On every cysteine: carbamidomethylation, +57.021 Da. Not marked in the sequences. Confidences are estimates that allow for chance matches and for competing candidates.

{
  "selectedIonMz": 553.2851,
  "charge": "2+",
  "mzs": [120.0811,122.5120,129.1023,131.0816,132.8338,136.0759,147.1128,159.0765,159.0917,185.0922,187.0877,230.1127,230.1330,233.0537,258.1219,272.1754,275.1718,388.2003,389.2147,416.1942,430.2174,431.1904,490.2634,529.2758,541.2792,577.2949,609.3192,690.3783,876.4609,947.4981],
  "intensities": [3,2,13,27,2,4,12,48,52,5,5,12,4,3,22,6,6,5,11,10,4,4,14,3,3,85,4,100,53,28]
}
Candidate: SAAWLSTNQK
Chance of being right: 99%
Next best: none
Modifications: none | Error: -0.7 ppm | Bonds covered: 8 of 9 | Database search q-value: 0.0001 | Precursor neutral mass: 1104.556 Da
Labelled peaks:
  129.1023 y1-H2O
  131.0816 a2
  147.1128 y1
  159.0765 b2
  159.0917 immonium W
  230.1127 b3
  258.1219 int(AW)
  275.1718 y2
  388.2003 a4
  389.2147 y3
  416.1942 b4
  430.2174 y7-NH3 2+
  431.1904 int(STNQ)
  490.2634 y4
  529.2758 b5
  577.2949 y5
  690.3783 y6
  876.4609 y7
  947.4981 y8

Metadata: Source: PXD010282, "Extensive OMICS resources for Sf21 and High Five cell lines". The study's record names Spodoptera frugiperda and Trichoplusia ni. Recorded for this sample: strain: High Five; material: cells; extract: tryptic peptides, high pH reversed-phase prefractionated; method: MaxQuant Andromeda peak list, HCD FTMS. Enzyme used for proteolysis: trypsin. The software merged each recognised isotope cluster into one peak at charge 1.